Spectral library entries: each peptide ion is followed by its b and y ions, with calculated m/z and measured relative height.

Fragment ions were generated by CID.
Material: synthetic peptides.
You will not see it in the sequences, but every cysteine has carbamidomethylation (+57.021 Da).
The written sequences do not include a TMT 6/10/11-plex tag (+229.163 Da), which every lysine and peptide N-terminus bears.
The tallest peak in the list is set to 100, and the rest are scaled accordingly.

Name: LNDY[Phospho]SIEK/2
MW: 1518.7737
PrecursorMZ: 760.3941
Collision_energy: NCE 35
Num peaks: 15
343.254 17 b1
376.276 39 y1
457.297 15 b2
474.736 3 y5++
505.318 18 y2
572.324 100 b3
618.402 7 y3
705.434 11 y4
815.354 6 b4
902.386 5 b5
948.464 80 y5
1015.470 10 b6
1063.491 18 y6
1144.512 35 b7
1177.534 25 y7

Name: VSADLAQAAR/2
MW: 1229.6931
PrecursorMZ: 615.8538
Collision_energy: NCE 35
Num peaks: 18
175.119 2 y1
246.156 1 y2
317.193 2 y3
329.239 20 b1
416.271 9 b2
445.252 3 y4
487.308 6 b3
516.289 6 y5
602.335 97 b4
629.373 100 y6
715.419 28 b5
744.400 8 y7
786.456 19 b6
815.437 9 y8
902.469 51 y9
914.514 15 b7
985.552 12 b8
1056.589 13 b9

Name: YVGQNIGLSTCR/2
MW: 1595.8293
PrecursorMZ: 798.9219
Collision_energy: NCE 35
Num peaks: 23
335.150 2 y2
393.234 71 b1
436.197 5 y3
492.302 44 b2
523.229 20 y4
549.323 14 b3
553.275 10 y10++
602.809 3 y11++
636.313 11 y5
677.382 31 b4
693.335 47 y6
791.425 30 b5
806.419 14 y7
904.509 46 b6
920.462 24 y8
961.530 38 b7
1048.520 15 y9
1074.615 42 b8
1105.542 100 y10
1161.646 14 b9
1204.610 78 y11
1262.694 6 b10
1422.725 13 b11

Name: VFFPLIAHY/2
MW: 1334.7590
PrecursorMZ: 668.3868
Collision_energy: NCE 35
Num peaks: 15
319.140 26 y2
329.239 4 b1
390.177 12 y3
476.307 4 b2
503.261 4 y4
504.271 1 y8++
577.850 54 b8++
623.375 20 b3
713.398 4 y6
720.428 1 b4
833.512 37 b5
860.466 2 y7
946.596 42 b6
1007.535 4 y8
1017.633 100 b7

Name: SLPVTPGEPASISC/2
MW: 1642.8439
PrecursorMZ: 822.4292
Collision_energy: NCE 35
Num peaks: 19
266.081 10 y2
317.202 3 b1
379.165 1 y3
430.286 16 b2
466.197 4 y4
626.407 100 b4
634.286 71 y6
727.455 81 b5
763.329 3 y7
881.529 2 b7
917.403 78 y9
1010.572 82 b8
1018.451 99 y10
1178.662 8 b10
1214.572 21 y12
1265.694 3 b11
1327.656 2 y13
1378.778 29 b12
1465.810 3 b13

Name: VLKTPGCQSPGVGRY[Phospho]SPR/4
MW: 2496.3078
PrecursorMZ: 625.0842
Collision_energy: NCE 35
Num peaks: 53
272.172 8 y2
301.620 8 y4++
329.239 15 b1
356.838 2 y9+++
359.204 7 y3
379.671 2 y5++
385.848 8 y10+++
400.294 42 b3++
408.182 15 y6++
428.535 23 y11+++
442.323 23 b2
450.818 100 b4++
457.716 9 y7++
481.878 1 y12+++
486.227 24 y8++
499.344 4 b5++
500.885 1 y13+++
527.855 40 b6++
533.236 6 y14+++
534.753 74 y9++
566.919 6 y15+++
578.269 20 y10++
602.233 45 y4
607.870 50 b7++
632.701 13 b14+++
642.298 6 y11++
671.899 39 b8++
686.005 16 y16+++
713.711 14 b15+++
715.416 93 b9++
722.314 7 y12++
723.699 19 y17+++
742.722 34 b16+++
750.824 38 y13++
758.335 5 y5
763.942 13 b10++
775.073 57 b17+++
792.453 38 b11++
799.581 66 b3
815.356 10 y6
841.987 17 b12++
849.875 13 y15++
870.498 4 b13++
900.628 7 b4
914.424 3 y7
948.548 3 b14++
971.446 9 y8
997.681 3 b5
1028.503 2 y16++
1054.703 3 b6
1068.499 9 y9
1085.046 4 y17++
1155.531 2 y10

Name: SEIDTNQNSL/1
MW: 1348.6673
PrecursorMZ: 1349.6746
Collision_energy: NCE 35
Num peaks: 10
446.245 16 b2
559.329 18 b3
674.356 100 b4
775.404 21 b5
889.446 32 b6
904.437 1 y8
1017.505 48 b7
1033.480 1 y9
1131.548 59 b8
1218.580 45 b9

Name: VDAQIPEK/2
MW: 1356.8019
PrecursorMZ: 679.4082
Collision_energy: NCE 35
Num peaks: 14
329.239 9 b1
376.276 33 y1
444.266 46 b2
505.318 3 y2
515.303 9 b3
602.371 100 y3
643.361 45 b4
715.455 17 y4
756.445 56 b5
843.514 7 y5
853.498 3 b6
914.551 36 y6
982.541 15 b7
1029.578 13 y7

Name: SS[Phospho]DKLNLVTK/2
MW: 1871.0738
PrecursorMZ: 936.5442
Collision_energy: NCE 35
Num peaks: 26
317.202 5 b1
376.276 28 y1
402.263 1 y5++
477.323 42 y2
484.201 6 b2
576.392 20 y3
592.310 7 b6++
599.228 39 b3
637.434 100 y7++
648.852 2 b7++
689.476 16 y4
694.948 21 y8++
698.386 4 b8++
748.910 20 b9++
778.447 9 y9++
803.519 29 y5
916.603 15 y6
956.485 5 b4
1069.569 8 b5
1183.612 7 b6
1273.861 93 y7
1296.697 8 b7
1388.888 29 y8
1395.765 14 b8
1496.813 2 b9
1555.886 1 y9

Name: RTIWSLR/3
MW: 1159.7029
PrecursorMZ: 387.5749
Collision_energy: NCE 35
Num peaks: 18
175.119 57 y1
188.121 3 y3++
193.639 24 b1++
244.163 26 b2++
281.161 9 y4++
288.203 23 y2
300.705 9 b3++
337.703 3 y5++
375.235 87 y3
393.745 7 b4++
437.261 79 b5++
487.319 4 b2
493.803 93 b6++
561.314 100 y4
600.403 3 b3
674.398 21 y5
775.446 9 y6
873.514 9 b5